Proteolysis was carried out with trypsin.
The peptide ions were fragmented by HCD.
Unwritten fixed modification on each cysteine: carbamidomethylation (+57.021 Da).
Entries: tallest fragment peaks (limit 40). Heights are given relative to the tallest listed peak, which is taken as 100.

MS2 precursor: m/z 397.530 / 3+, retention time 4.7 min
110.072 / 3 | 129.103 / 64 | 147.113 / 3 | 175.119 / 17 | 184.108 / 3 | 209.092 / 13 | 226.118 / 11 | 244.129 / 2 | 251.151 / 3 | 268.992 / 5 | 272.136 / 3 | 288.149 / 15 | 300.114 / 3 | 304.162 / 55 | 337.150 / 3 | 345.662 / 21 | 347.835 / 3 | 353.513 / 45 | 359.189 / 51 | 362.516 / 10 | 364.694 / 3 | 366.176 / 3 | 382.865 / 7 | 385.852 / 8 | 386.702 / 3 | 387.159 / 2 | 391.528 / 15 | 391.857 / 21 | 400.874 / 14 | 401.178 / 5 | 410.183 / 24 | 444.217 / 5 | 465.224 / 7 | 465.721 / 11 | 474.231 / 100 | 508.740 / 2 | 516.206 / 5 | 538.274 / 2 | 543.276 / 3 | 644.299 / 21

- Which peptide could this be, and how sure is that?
  DKKEDRDER, probability 99%

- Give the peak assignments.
  175.119 -> y_1 +R, 304.162 -> y_2 +E, 288.149 -> y_4++ +RD, 345.662 -> y_5++ +D, 410.183 -> y_6++ +E, 474.231 -> y_7++ +K, 538.274 -> y_8++ +K, 359.189 -> y_8+++, 244.129 -> b_2 +DK, 386.702 -> b_6++, 444.217 -> b_7++ +D, 508.740 -> b_8++ +E, 401.178 -> y_3-H2O, 337.150 -> y_5-NH3++, 465.224 -> y_7-H2O++, 465.721 -> y_7-NH3++, 226.118 -> b_2-H2O, 391.528 -> precursor-H2O+++, 391.857 -> precursor-NH3+++, 272.136 -> internal DR, 516.206 -> internal EDRD